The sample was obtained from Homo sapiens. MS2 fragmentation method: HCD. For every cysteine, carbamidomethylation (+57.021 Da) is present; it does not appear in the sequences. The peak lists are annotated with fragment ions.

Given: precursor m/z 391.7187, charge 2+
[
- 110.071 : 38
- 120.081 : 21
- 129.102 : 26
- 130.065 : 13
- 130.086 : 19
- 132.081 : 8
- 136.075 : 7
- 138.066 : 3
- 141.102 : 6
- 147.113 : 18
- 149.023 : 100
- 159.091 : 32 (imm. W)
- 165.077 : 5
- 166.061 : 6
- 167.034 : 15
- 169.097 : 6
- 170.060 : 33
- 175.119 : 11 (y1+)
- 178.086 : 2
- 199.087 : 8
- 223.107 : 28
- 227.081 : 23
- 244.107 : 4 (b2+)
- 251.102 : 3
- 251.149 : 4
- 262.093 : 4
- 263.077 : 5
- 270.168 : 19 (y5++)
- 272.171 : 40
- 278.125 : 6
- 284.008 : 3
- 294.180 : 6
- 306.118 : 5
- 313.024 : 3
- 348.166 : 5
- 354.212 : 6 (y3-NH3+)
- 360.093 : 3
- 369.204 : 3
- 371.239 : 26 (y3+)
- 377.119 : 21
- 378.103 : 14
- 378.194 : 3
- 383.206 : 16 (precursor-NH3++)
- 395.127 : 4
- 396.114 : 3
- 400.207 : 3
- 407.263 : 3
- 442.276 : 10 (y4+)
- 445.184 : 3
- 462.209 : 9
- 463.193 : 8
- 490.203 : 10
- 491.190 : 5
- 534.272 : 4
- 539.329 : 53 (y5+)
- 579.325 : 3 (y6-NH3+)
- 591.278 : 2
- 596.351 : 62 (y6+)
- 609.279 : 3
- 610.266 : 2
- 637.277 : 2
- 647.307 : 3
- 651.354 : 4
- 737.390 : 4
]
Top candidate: WGPAPVR
Estimated confidence: 98%
Calculated monoisotopic mass: 781.4235 Da
Error: -0.8 ppm
Matched intensity: 29%
Cleavages seen: 5 of 6
Protein match: Zinc finger FYVE domain-containing protein 1 (ZFYVE1, Q9HBF4)
Protein's organism: Homo sapiens
Order not shown by the fragments: P5-V6